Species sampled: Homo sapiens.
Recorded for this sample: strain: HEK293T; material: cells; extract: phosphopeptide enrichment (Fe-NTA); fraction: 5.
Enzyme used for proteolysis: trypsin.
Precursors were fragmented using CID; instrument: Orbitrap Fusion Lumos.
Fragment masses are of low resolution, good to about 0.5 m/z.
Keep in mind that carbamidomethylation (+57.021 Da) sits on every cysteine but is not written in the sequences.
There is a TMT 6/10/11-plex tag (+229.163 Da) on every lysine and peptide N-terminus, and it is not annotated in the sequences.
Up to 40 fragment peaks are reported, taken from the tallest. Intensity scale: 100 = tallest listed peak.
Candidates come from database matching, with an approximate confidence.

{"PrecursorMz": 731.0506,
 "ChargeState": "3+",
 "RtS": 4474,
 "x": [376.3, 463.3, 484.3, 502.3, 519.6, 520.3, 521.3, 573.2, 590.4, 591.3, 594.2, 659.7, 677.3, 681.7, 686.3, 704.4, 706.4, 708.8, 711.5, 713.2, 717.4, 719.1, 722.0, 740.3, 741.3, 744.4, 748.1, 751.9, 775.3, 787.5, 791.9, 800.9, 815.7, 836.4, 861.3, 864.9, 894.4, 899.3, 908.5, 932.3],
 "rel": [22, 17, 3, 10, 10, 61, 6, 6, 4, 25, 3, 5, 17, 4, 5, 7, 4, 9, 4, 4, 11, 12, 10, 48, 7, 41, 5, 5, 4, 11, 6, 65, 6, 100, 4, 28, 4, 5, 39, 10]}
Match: APQTLPS(ph)PEADALAGSK, probability 0.98
Elemental formula: C87[13C]8H158N21[15N]2O33P
Theoretical neutral mass: 2190.1339 Da
Cleavages seen: 8 of 16
Organism: Homo sapiens
Fragment annotation: {"376.3": "y1", "463.3": "y2", "520.3": "y3", "591.3": "y4", "704.4": "y5", "594.2": "y10(2+)", "740.3": "b5", "708.8": "b11(2+)", "744.4": "b12(2+)", "800.9": "b13(2+)", "836.4": "b14(2+)", "864.9": "b15(2+)", "908.5": "b16(2+)", "686.3": "y5-H2O", "677.3": "y12-H3PO4(2+)", "717.4": "y12-H2O(2+)", "751.9": "b13-H3PO4(2+)", "791.9": "b13-H2O(2+)", "787.5": "b14-H3PO4(2+)", "502.3": "b8-H3PO4(2+) or y3-H2O", "521.3": "y3+i", "741.3": "b5+i"}